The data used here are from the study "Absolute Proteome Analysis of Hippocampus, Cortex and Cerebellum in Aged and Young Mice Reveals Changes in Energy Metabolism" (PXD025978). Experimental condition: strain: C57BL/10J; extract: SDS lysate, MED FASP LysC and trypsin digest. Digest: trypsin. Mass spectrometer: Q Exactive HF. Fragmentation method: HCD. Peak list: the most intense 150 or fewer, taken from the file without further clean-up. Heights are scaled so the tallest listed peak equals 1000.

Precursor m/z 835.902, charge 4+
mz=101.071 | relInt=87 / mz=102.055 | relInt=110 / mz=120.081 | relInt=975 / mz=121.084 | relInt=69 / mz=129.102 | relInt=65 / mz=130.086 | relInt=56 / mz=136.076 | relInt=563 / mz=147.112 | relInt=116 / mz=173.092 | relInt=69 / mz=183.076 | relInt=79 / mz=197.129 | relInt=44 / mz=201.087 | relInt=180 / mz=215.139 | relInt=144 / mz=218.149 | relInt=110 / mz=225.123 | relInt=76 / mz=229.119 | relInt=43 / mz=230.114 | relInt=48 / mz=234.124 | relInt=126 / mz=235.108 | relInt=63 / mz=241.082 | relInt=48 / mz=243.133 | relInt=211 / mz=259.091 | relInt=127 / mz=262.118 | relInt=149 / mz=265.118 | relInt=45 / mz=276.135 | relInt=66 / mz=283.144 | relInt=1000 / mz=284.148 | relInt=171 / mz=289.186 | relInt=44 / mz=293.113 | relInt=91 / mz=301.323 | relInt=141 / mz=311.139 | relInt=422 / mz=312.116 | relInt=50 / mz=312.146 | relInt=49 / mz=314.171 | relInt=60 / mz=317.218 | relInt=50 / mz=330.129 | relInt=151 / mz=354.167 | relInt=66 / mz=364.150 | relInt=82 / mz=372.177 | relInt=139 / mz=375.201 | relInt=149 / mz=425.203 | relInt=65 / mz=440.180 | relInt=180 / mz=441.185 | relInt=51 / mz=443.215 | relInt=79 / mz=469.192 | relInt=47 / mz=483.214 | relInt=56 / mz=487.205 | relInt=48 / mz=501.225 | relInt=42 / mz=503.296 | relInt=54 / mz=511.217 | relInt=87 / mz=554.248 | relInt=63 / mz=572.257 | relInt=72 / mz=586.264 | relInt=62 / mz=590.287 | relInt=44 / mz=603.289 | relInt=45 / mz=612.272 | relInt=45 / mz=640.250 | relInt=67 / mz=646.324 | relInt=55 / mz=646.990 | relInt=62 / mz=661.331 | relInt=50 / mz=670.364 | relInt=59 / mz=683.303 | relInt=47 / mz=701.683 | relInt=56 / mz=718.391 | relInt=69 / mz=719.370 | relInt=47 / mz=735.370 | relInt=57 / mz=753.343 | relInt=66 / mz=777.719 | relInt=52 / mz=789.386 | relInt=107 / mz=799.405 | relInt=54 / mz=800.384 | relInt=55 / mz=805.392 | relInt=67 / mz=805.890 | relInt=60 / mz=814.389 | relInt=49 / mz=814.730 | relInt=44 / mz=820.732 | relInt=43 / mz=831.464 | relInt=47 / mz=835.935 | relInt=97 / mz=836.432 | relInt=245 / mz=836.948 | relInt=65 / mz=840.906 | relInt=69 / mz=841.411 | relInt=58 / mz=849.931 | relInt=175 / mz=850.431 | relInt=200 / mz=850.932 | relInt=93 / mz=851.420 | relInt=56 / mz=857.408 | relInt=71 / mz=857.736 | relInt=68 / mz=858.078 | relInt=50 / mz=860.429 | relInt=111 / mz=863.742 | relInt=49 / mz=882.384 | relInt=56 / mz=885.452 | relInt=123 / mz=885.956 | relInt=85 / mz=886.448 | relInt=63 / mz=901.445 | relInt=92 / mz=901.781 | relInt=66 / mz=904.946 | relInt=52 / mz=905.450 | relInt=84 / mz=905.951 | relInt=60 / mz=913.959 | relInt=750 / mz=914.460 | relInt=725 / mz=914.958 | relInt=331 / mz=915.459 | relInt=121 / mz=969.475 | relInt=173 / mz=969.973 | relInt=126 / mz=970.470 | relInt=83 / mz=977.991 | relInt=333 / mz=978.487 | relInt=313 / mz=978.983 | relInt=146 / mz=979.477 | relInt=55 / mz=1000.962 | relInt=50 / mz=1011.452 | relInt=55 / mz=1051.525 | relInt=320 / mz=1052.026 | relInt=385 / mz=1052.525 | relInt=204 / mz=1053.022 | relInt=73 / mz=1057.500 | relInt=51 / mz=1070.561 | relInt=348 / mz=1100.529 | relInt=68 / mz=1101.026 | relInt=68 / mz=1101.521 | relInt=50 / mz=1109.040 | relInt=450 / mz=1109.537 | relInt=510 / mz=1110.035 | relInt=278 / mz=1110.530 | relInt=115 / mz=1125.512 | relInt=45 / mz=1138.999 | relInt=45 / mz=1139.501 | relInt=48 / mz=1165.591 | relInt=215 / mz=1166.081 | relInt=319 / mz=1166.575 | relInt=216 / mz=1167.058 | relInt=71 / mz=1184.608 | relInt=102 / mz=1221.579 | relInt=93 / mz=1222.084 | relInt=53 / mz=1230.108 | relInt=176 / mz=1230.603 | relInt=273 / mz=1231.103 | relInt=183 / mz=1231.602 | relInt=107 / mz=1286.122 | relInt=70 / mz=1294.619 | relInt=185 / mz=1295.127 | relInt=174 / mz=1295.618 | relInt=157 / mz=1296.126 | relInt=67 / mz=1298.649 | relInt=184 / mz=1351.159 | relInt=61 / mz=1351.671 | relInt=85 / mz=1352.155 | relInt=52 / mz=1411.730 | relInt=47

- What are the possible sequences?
  FYEAELEELDFQGATEESRQHINTWVAK
Match confidence: high, 99%

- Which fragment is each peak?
  Imm-Q: 101.071
Imm-E: 102.055
Imm-F: 120.081
Imm-F iso1: 121.084
y1-H2O: 129.102
y1-NH3: 130.086
Imm-Y: 136.076
y1: 147.112
int. AT: 173.092
int. EA-H2O: 183.076
int. EA: 201.087
int. EL-CO: 215.139
y2: 218.149
int. EL-H2O: 225.123
int. LD: 229.119
int. GAT: 230.114
int. EE-H2O: 241.082
int. EL: 243.133
int. EE: 259.091
int. YE-CO: 265.118
int. FQ: 276.135
a2: 283.144
a2 iso1: 284.148
int. YE: 293.113
b2: 311.139
int. EAE-H2O: 312.116
int. AEL: 314.171
y3: 317.218
int. EAE: 330.129
int. ELE-H2O: 354.167
int. YEA: 364.150
int. ELE: 372.177
b3: 440.180
b3 iso1: 441.185
int. EAEL: 443.215
int. EELD: 487.205
y4: 503.296
b4: 511.217
y11²⁺: 670.364
y6: 718.391
b6: 753.343
y13²⁺: 799.405
y7: 831.464
y14²⁺: 849.931
y14²⁺ iso1: 850.431
y14²⁺ iso2: 850.932
b7: 882.384
y15²⁺: 885.452
y15²⁺ iso1: 885.956
y16-H2O²⁺: 904.946
y16-NH3²⁺: 905.450
y16-NH3²⁺ iso1: 905.951
y16²⁺: 913.959
y16²⁺ iso1: 914.460
y16²⁺ iso2: 914.958
y16²⁺ iso3: 915.459
y17-NH3²⁺: 969.475
y17-NH3²⁺ iso1: 969.973
y17-NH3²⁺ iso2: 970.470
y17²⁺: 977.991
y17²⁺ iso1: 978.487
y17²⁺ iso2: 978.983
y17²⁺ iso3: 979.477
y18²⁺: 1051.525
y18²⁺ iso1: 1052.026
y18²⁺ iso2: 1052.525
y18²⁺ iso3: 1053.022
y19-NH3²⁺: 1100.529
y19-NH3²⁺ iso1: 1101.026
y19-NH3²⁺ iso2: 1101.521
y19²⁺: 1109.040
y19²⁺ iso1: 1109.537
y19²⁺ iso2: 1110.035
y19²⁺ iso3: 1110.530
y21-NH3²⁺: 1221.579
y21-NH3²⁺ iso1: 1222.084
y21²⁺: 1230.108
y21²⁺ iso1: 1230.603
y21²⁺ iso2: 1231.103
y21²⁺ iso3: 1231.602
y22²⁺: 1294.619
y22²⁺ iso1: 1295.127
y22²⁺ iso2: 1295.618
y22²⁺ iso3: 1296.126
y23²⁺: 1351.159
y23²⁺ iso1: 1351.671

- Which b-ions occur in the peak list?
  b2, b3, b4, b6 and b7.